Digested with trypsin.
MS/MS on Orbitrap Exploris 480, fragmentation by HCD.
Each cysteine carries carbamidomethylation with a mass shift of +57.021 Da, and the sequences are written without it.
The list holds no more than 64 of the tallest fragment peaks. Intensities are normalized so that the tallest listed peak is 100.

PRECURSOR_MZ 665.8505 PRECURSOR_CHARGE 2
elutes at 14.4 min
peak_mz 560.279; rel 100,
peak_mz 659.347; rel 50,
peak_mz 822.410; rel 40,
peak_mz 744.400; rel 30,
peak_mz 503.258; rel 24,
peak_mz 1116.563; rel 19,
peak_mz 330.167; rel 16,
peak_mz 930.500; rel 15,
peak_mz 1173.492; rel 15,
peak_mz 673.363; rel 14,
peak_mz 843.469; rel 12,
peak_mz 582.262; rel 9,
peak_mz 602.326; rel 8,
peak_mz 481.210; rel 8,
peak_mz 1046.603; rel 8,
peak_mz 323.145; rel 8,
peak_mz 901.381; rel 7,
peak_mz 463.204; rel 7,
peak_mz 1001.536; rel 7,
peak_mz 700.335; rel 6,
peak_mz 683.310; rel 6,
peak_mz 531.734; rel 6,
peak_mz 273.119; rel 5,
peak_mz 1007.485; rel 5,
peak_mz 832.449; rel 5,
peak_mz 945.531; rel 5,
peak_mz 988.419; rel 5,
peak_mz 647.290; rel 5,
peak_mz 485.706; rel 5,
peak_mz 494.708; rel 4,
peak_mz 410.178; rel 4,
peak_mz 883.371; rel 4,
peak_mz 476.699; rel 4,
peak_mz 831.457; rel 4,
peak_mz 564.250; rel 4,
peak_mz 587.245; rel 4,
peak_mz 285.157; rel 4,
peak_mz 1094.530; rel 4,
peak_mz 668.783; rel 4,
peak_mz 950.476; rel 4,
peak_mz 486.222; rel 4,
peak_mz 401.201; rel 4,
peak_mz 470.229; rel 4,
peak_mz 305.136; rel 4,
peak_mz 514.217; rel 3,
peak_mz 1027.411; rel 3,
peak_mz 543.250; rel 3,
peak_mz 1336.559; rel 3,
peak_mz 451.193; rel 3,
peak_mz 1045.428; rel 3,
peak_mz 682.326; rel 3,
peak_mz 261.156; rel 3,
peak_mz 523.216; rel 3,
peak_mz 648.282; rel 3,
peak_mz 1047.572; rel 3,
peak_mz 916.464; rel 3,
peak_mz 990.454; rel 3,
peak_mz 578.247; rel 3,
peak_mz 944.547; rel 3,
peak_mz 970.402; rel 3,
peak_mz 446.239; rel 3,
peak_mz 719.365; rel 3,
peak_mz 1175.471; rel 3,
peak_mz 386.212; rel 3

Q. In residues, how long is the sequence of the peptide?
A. It contains 14 residues.

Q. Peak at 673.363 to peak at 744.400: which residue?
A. The gap equals 71.037 and corresponds to alanine (A), which has a residue mass of 71.037.

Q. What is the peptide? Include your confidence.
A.
* TLDASVAAVNQGGK (secure)

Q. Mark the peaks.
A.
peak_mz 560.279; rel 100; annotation none,
peak_mz 659.347; rel 50; annotation none,
peak_mz 822.410; rel 40; annotation none,
peak_mz 744.400; rel 30; annotation y8+,
peak_mz 503.258; rel 24; annotation y5+,
peak_mz 1116.563; rel 19; annotation y12+,
peak_mz 330.167; rel 16; annotation b3+,
peak_mz 930.500; rel 15; annotation y10+,
peak_mz 1173.492; rel 15; annotation none,
peak_mz 673.363; rel 14; annotation y7+,
peak_mz 843.469; rel 12; annotation y9+,
peak_mz 582.262; rel 9; annotation none,
peak_mz 602.326; rel 8; annotation y6+,
peak_mz 481.210; rel 8; annotation none,
peak_mz 1046.603; rel 8; annotation none,
peak_mz 323.145; rel 8; annotation none,
peak_mz 901.381; rel 7; annotation none,
peak_mz 463.204; rel 7; annotation none,
peak_mz 1001.536; rel 7; annotation y11+,
peak_mz 700.335; rel 6; annotation none,
peak_mz 683.310; rel 6; annotation none,
peak_mz 531.734; rel 6; annotation none,
peak_mz 273.119; rel 5; annotation none,
peak_mz 1007.485; rel 5; annotation none,
peak_mz 832.449; rel 5; annotation none,
peak_mz 945.531; rel 5; annotation none,
peak_mz 988.419; rel 5; annotation none,
peak_mz 647.290; rel 5; annotation none,
peak_mz 485.706; rel 5; annotation none,
peak_mz 494.708; rel 4; annotation none,
peak_mz 410.178; rel 4; annotation none,
peak_mz 883.371; rel 4; annotation none,
peak_mz 476.699; rel 4; annotation none,
peak_mz 831.457; rel 4; annotation none,
peak_mz 564.250; rel 4; annotation none,
peak_mz 587.245; rel 4; annotation none,
peak_mz 285.157; rel 4; annotation internal-AVN,
peak_mz 1094.530; rel 4; annotation none,
peak_mz 668.783; rel 4; annotation none,
peak_mz 950.476; rel 4; annotation none,
peak_mz 486.222; rel 4; annotation none,
peak_mz 401.201; rel 4; annotation b4+,
peak_mz 470.229; rel 4; annotation b5-H2O+,
peak_mz 305.136; rel 4; annotation none,
peak_mz 514.217; rel 3; annotation none,
peak_mz 1027.411; rel 3; annotation none,
peak_mz 543.250; rel 3; annotation none,
peak_mz 1336.559; rel 3; annotation none,
peak_mz 451.193; rel 3; annotation none,
peak_mz 1045.428; rel 3; annotation none,
peak_mz 682.326; rel 3; annotation none,
peak_mz 261.156; rel 3; annotation y3+,
peak_mz 523.216; rel 3; annotation none,
peak_mz 648.282; rel 3; annotation none,
peak_mz 1047.572; rel 3; annotation none,
peak_mz 916.464; rel 3; annotation none,
peak_mz 990.454; rel 3; annotation none,
peak_mz 578.247; rel 3; annotation none,
peak_mz 944.547; rel 3; annotation none,
peak_mz 970.402; rel 3; annotation none,
peak_mz 446.239; rel 3; annotation none,
peak_mz 719.365; rel 3; annotation none,
peak_mz 1175.471; rel 3; annotation none,
peak_mz 386.212; rel 3; annotation none